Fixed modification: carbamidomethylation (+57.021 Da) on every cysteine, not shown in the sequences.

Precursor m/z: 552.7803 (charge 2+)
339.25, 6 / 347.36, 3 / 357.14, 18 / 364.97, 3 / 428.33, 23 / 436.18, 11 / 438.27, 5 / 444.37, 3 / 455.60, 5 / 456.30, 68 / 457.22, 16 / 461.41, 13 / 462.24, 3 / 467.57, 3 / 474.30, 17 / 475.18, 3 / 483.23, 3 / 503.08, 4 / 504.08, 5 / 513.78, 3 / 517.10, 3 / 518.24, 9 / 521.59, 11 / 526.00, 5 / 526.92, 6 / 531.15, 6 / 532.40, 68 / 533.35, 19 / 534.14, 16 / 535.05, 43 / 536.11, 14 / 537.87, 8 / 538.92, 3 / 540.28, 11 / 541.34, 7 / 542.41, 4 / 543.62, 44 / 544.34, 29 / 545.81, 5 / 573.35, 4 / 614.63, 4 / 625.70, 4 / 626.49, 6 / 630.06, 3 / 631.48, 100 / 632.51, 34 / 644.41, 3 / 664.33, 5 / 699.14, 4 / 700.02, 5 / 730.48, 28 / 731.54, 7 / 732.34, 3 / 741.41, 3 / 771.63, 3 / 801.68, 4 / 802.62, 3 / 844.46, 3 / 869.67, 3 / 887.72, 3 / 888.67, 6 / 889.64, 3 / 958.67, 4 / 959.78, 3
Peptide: ESSAVVANEAK, 99%
Calculated mass: 1103.5459 Da; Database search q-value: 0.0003; Stretches of unproven order: E1-S2, S3-A4, N8-K11
Explained peaks: y6 = 631.48, b5-18 = 456.30, y5 = 532.40, prec-18^2 = 543.62, y6 isotope = 632.51, y7 = 730.48, y5 isotope = 533.35, b4-18 or y7-18^2 = 357.14, b5 = 474.30, b5-18 isotope = 457.22, y4 = 461.41, y7 isotope = 731.54, y9 = 888.67, b7-18 = 626.49, b6 = 573.35, y9 isotope = 889.64, b7 = 644.41, b5 isotope = 475.18, b8-17 = 741.41, y4 isotope = 462.24

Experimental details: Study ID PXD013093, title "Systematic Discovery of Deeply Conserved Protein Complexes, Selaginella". The material is from Selaginella moellendorffii. Experimental condition: run type: fraction series; material: green tissue; extract: native protein extract, size exclusion chromatography; fraction: SEC fraction 30. enzyme=trypsin. The spectra were recorded on Orbitrap Fusion Lumos. MS2 resolution: low (0.5 m/z tolerance).